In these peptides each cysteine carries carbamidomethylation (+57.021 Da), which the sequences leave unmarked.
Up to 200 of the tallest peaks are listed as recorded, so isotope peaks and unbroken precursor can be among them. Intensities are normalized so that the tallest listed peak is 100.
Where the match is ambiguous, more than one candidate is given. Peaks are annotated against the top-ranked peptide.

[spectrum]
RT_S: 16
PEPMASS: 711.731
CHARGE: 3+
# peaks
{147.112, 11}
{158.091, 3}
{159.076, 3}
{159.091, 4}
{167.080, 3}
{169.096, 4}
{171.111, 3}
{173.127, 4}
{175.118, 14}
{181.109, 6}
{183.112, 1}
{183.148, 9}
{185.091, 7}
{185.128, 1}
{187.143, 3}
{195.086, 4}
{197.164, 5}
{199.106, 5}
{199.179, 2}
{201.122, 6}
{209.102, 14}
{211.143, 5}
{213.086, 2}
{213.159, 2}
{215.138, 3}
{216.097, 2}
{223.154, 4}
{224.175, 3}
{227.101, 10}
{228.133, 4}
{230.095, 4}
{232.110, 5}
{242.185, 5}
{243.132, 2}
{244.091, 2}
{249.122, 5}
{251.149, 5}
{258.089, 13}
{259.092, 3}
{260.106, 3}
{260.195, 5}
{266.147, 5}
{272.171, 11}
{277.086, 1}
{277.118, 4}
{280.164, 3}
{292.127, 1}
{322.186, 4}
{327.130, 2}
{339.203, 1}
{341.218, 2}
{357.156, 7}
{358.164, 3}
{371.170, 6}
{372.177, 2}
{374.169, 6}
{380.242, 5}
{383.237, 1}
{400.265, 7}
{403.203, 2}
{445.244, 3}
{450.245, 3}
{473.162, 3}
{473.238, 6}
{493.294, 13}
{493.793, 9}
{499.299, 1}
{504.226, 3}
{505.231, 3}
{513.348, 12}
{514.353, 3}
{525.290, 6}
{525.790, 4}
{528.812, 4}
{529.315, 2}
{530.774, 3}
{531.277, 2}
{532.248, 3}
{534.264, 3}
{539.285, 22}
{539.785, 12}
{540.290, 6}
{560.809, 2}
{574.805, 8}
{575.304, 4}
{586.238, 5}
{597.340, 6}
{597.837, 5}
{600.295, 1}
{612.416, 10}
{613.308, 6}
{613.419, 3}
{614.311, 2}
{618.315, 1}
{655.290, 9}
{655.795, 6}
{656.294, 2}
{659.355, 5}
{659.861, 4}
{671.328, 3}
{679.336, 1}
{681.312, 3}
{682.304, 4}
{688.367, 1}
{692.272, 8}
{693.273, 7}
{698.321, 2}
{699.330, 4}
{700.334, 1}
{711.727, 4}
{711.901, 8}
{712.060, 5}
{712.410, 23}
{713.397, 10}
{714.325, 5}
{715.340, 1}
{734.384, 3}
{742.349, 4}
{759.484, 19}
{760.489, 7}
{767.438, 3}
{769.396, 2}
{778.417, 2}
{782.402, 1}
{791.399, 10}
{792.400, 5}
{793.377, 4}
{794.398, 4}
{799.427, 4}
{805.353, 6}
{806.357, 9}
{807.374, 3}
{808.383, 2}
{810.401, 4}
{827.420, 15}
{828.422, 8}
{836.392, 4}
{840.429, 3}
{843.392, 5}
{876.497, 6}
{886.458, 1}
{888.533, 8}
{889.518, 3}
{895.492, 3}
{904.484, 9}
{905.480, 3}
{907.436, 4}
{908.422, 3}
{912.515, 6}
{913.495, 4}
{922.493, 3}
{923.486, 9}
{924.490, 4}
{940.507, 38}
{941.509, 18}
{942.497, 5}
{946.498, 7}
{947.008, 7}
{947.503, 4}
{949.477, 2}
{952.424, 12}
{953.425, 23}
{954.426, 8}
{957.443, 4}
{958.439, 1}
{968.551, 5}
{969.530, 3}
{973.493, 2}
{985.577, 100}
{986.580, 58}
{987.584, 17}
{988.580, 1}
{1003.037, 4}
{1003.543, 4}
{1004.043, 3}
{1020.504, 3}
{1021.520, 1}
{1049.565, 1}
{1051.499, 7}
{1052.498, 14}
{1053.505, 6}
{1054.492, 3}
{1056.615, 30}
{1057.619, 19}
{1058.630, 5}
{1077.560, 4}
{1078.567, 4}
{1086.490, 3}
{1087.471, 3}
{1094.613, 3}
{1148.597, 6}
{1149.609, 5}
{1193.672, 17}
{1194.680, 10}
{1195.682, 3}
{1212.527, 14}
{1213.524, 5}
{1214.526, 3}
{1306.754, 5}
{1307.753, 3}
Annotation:
| m/z | ion |
|---|---|
| 158.091 | y_1-NH3 |
| 169.096 | AP internal |
| 175.118 | y_1 |
| 181.109 | HA-CO internal |
| 199.106 | PE-CO internal |
| 209.102 | HA internal |
| 213.159 | VI internal |
| 216.097 | NE-CO internal |
| 223.154 | LH-CO internal |
| 224.175 | b_2-H2O |
| 227.101 | PE internal |
| 228.133 | LN internal |
| 242.185 | b_2 |
| 244.091 | NE internal |
| 249.122 | EF-CO internal |
| 251.149 | LH internal |
| 272.171 | y_2 |
| 277.118 | EF internal |
| 322.186 | LHA internal |
| 339.203 | b_3-NH3 |
| 341.218 | NLL internal |
| 374.169 | PEF internal |
| 380.242 | y_6 2+ |
| 383.237 | y_3-NH3 |
| 400.265 | y_3 |
| 473.162 | NEDN internal |
| 473.238 | PEFV internal |
| 493.294 | y_8 2+ |
| 493.793 | y_8 2+ 13C |
| 513.348 | y_4 |
| 514.353 | y_4 13C |
| 528.812 | y_9 2+ |
| 529.315 | y_9 2+ 13C |
| 530.774 | b_9-NH3 2+ |
| 531.277 | b_9-NH3 2+ 13C |
| 539.285 | b_9 2+ |
| 539.785 | b_9 2+ 13C |
| 540.290 | b_9 2+ 13C2 |
| 574.805 | b_10 2+ |
| 575.304 | b_10 2+ 13C |
| 597.340 | y_10 2+ |
| 597.837 | y_10 2+ 13C |
| 600.295 | b_5 |
| 612.416 | y_5 |
| 613.419 | y_5 13C |
| 679.336 | b_12-NH3 2+ |
| 711.727 | p 3+ |
| 712.060 | p 3+ 13C |
| 759.484 | y_6 |
| 760.489 | y_6 13C |
| 767.438 | y_13 2+ |
| 799.427 | a_7 |
| 810.401 | b_7-NH3 |
| 827.420 | b_7 |
| 828.422 | b_7 13C |
| 888.533 | y_7 |
| 912.515 | a_8 |
| 922.493 | b_8-H2O |
| 923.486 | b_8-NH3 |
| 924.490 | b_8-NH3 13C |
| 940.507 | b_8 |
| 941.509 | b_8 13C |
| 946.498 | y_16 2+ |
| 968.551 | y_8-NH3 |
| 985.577 | y_8 |
| 986.580 | y_8 13C |
| 987.584 | y_8 13C2 |
| 988.580 | y_8 13C3 |
| 1003.037 | y_17 2+ |
| 1003.543 | y_17 2+ 13C |
| 1004.043 | y_17 2+ 13C2 |
| 1049.565 | a_9 |
| 1056.615 | y_9 |
| 1057.619 | y_9 13C |
| 1058.630 | y_9 13C2 |
| 1077.560 | b_9 |
| 1078.567 | b_9 13C |
| 1148.597 | b_10 |
| 1149.609 | b_10 13C |
| 1193.672 | y_10 |
| 1194.680 | y_10 13C |
| 1195.682 | y_10 13C2 |
| 1306.754 | y_11 |
| 1307.753 | y_11 13C |
Sequences that fit:
1. KLNEDNLLHAPEFVIKPR | confident
Matched intensity: 57%
Bonds covered: 14 of 17
Observed mass: 2132.171 Da

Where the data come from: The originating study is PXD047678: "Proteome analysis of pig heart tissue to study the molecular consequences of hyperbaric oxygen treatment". The sample originates from Sus scrofa domesticus. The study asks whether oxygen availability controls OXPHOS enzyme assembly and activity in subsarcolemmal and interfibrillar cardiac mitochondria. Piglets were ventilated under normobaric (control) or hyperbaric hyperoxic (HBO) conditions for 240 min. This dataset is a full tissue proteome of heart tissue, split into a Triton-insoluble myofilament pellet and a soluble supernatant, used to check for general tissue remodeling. Heart tissue minced, Triton X-100 extraction into pellet (myofilaments) and supernatant, SDS solubilisation, FASP digestion, C18/SCX stage-tip fractionation; nanoLC-MS/MS on Q Exactive, C18 column, data-dependent acquisition, positive mode. Sample details: material: heart tissue (left ventricle); treatment: control (normobaric ventilation); extract: Triton X-100 soluble supernatant. Digested with trypsin. The instrument in this experiment was Q Exactive; ions were fragmented by HCD.